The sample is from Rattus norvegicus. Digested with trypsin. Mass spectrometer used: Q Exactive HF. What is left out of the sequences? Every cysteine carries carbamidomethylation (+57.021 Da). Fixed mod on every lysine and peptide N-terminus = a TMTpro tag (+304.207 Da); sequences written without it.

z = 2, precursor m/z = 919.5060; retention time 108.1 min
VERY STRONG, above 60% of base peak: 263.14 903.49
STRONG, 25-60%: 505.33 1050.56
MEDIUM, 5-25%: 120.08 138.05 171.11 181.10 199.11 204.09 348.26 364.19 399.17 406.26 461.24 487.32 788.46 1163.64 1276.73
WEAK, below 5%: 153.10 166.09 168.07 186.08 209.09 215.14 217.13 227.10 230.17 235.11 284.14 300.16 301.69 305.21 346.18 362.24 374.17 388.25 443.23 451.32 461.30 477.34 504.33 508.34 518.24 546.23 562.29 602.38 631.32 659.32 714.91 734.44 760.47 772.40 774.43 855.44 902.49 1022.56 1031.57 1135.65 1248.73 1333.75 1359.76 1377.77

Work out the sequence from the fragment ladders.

Precursor record: m/z 919.5060 | charge 2+ | neutral mass 1836.997 Da.

Start at 19.018 (water plus a proton) and follow the y series from the C-terminus:
y1 166.09: +147.07 = F
y2 263.14: +97.05 = P
y3 364.19: +101.05 = T
y4 461.24: +97.05 = P
y5 562.29: +101.05 = T
From the final y ion to the whole peptide (MH+): 1275.71 = residues not identified by this step

b series, read from the N-terminus, beginning at a proton (1.007):
b1 406.26: +405.25 = T with the terminal +304.21
b2 505.33: +99.07 = V
b3 602.38: +97.05 = P
b4 788.46: +186.08 = W
b5 903.49: +115.03 = D
b6 1050.56: +147.07 = F
b7 1163.64: +113.08 = L/I
b8 1276.73: +113.09 = L/I
b9 1377.77: +101.04 = T

TVPWDFLLTPTPF, calculated mass 1836.999 Da, is the peptide that was matched. The ladders do not distinguish L from I.

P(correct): 99%
Peak identities: [(120.08, "Imm-F"), (166.09, "y1"), (171.11, "internal TP-CO"), (181.10, "internal TP-H2O"), (199.11, "internal TP"), (215.14, "internal LT"), (263.14, "y2"), (284.14, "internal PW"), (300.16, "internal TPT"), (305.21, "tag ion"), (346.18, "y3-H2O"), (364.19, "y3"), (399.17, "internal PWD"), (406.26, "b1"), (443.23, "y4-H2O"), (461.24, "y4"), (477.34, "a2"), (487.32, "b2-H2O"), (505.33, "b2"), (546.23, "internal PWDF"), (562.29, "y5"), (602.38, "b3"), (659.32, "internal PWDFL"), (760.47, "a4"), (772.40, "internal PWDFLL"), (788.46, "b4"), (903.49, "b5"), (1022.56, "a6"), (1050.56, "b6"), (1135.65, "a7"), (1163.64, "b7"), (1248.73, "a8"), (1276.73, "b8"), (1359.76, "b9-H2O"), (1377.77, "b9")]